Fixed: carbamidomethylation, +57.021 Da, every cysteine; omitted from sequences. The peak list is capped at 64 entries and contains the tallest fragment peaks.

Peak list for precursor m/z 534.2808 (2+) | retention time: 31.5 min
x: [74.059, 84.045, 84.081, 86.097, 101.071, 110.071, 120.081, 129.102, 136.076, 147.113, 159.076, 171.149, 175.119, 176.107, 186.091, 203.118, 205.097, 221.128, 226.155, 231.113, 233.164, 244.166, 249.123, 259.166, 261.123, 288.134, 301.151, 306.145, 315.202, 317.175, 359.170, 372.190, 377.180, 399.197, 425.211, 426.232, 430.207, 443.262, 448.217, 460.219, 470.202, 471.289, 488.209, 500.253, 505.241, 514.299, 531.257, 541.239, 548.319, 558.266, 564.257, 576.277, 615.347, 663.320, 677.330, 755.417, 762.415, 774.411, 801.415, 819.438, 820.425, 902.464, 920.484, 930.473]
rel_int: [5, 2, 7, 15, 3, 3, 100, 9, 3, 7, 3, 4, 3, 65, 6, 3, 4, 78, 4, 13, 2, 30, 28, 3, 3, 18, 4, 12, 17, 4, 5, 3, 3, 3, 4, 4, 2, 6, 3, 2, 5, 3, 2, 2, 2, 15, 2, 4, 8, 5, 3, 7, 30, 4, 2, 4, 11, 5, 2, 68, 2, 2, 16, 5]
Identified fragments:
74.059,imm T
84.045,imm Q-NH3
84.081,imm K-NH3
101.071,imm Q
120.081,imm F
129.102,y1-H2O
147.113,y1
159.076,internal TG
205.097,internal GF
221.128,a2
226.155,y2-H2O
231.113,b2-H2O
244.166,y2
249.123,b2
288.134,b3-H2O
301.151,internal TAQ
306.145,b3
315.202,y3
372.190,internal TAQA
377.180,internal GFTA
426.232,y4-NH3
443.262,y4
448.217,internal FTAQ
514.299,y5
615.347,y6
762.415,y7
819.438,y8
920.484,y9
ID: FTGFTAQAPK (0.99)
Modified residues: none; Precursor mass error: +2.2 ppm; From protein: Mitochondrial intermediate peptidase (SMACR_04958, A0A8S9A571); Location: 37-46; Protein's organism: Sordaria macrospora; Order taken from the database: none

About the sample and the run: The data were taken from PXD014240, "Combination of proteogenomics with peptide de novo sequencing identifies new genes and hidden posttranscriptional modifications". Derived from Sordaria macrospora. The protein sample was treated with trypsin for digestion.